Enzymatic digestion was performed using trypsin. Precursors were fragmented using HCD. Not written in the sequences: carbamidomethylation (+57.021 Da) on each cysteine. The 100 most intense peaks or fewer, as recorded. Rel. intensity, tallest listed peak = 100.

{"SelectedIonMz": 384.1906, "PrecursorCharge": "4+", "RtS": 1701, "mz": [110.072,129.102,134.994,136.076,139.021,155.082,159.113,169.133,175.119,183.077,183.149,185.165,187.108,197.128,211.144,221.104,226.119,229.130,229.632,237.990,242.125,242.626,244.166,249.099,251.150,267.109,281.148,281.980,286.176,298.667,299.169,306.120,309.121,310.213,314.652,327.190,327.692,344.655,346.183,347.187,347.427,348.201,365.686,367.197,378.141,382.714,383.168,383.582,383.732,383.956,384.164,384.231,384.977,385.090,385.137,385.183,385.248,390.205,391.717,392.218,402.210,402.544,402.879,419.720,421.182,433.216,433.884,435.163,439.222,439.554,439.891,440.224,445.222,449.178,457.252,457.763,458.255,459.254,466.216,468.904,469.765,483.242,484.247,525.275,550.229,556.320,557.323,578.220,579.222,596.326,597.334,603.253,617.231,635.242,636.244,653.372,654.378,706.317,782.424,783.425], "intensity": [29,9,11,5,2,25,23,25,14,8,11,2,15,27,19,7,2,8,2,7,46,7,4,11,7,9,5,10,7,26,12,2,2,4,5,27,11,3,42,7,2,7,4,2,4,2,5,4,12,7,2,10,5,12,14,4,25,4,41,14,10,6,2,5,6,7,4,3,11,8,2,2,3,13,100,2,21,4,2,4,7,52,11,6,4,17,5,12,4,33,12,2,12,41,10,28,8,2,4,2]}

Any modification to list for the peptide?
No.

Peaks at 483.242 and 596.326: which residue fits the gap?
The peaks are 113.084 apart, matching leucine or isoleucine (L/I) with residue mass 113.084.

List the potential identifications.
EAEHEGVSVLHGNR 0.99

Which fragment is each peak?
175.119 = y1, 346.183 = y3, 483.242 = y4, 242.125 = y4 2+, 596.326 = y5, 298.667 = y5 2+, 348.201 = y6 2+, 782.424 = y7, 391.717 = y7 2+, 469.765 = y9 2+, 402.210 = y11 3+, 445.222 = y12 3+, 468.904 = y13 3+, 466.216 = y4-NH3, 525.275 = y10-H2O 2+, 183.077 = b2-H2O, 449.178 = b4-H2O, 578.220 = b5-H2O, 635.242 = b6-H2O, 159.113 = int(VS-CO), 187.108 = int(VS), 249.099 = int(EH-H2O), 251.150 = int(LH), 267.109 = int(EH), 286.176 = int(VSV), 110.072 = immonium H, 242.626 = y4 2+ isotope, 299.169 = y5 2+ isotope, 347.187 = y3 isotope, 392.218 = y7 2+ isotope, 402.544 = y11 3+ isotope, 402.879 = y11 3+ 2nd isotope, 484.247 = y4 isotope, 579.222 = b5-H2O isotope, 597.334 = y5 isotope, 636.244 = b6-H2O isotope, 783.425 = y7 isotope

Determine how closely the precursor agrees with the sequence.
With a calculated m/z of 384.1906, the error comes to +0.1 ppm.

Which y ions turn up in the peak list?
y1, y3, y4, y5, y6, y7, y9, y11, y12 and y13.

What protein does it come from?
Glucoside xylosyltransferase 2 (GXYLT2, A0PJZ3), residues 350 to 363.

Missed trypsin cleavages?
No.